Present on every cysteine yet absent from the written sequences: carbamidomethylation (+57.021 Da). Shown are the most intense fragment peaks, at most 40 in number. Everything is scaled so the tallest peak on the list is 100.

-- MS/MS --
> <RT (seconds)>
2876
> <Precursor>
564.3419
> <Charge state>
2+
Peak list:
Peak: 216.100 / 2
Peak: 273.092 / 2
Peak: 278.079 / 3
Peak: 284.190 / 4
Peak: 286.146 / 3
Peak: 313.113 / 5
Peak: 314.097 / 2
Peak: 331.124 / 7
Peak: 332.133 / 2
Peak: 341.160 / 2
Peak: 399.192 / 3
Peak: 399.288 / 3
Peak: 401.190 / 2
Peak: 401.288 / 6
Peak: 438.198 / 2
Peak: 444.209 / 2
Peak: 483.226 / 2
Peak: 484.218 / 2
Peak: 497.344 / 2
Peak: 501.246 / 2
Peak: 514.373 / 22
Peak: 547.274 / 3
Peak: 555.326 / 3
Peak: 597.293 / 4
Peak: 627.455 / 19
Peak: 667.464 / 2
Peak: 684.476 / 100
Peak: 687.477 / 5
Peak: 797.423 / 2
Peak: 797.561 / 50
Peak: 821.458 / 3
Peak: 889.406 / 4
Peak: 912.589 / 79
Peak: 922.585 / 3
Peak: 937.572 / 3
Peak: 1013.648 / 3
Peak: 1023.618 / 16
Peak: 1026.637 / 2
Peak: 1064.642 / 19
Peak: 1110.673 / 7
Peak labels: 401.288 (y_3 +LIR), 514.373 (y_4 +L), 627.455 (y_5 +L), 684.476 (y_6 +G), 797.561 (y_7 +L), 399.288 (y_7^2), 912.589 (y_8 +D), 1013.648 (y_9 +T), 216.100 (b_2 +NT), 331.124 (b_3 +D), 444.209 (b_4 +L), 497.344 (y_4-NH3), 313.113 (b_3-H2O), 314.097 (b_3-NH3), 483.226 (b_5-H2O), 597.293 (b_6-NH3)
Top hit: NTDLGLLLIR (prob. 50%) or NTDLGLLLLR (prob. 50%)
Measured neutral mass: 1126.669 Da

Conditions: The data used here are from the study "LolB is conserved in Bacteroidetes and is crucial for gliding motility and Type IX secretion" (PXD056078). The material is from Flavobacterium johnsoniae. The proteins were cleaved with trypsin. Tandem mass spectra were obtained on timsTOF Pro.